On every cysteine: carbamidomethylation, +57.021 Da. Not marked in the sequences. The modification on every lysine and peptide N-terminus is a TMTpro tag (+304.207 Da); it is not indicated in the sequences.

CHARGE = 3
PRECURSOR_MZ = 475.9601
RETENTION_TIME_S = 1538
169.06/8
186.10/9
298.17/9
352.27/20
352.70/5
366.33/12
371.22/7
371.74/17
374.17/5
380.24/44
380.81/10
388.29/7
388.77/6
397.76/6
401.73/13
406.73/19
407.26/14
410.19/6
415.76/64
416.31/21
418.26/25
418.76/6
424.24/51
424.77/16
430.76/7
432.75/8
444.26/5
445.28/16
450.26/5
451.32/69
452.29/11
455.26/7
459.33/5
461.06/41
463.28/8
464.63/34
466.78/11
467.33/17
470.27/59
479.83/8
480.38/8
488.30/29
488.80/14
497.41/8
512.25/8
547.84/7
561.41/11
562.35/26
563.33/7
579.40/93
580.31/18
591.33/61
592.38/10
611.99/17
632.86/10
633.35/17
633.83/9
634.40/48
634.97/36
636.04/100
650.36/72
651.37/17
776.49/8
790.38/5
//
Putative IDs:
1. FQLPGQK	75%
2. TGDGIVQK	10%
More than one sequence is compatible with the scan.
Assignments, taking the likeliest candidate: y1+ (451.32), precursor-H2O+++ (470.27), b6++ or y6++ (488.30), y2-H2O+ (561.41), b2-H2O+ or y2-NH3+ (562.35), y2+ (579.40), b4+ (790.38)

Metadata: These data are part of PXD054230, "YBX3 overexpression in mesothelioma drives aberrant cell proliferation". Species: Homo sapiens. Sample details: material: cultured cells; mixed conditions: mesothelioma patient-derived cell lines 7T, 8T, 13T and healthy primary control cells. Cleavage enzyme: trypsin. Precursors were fragmented using CID; instrument: Orbitrap Fusion Lumos. Expect fragment mass errors of up to 0.5 m/z.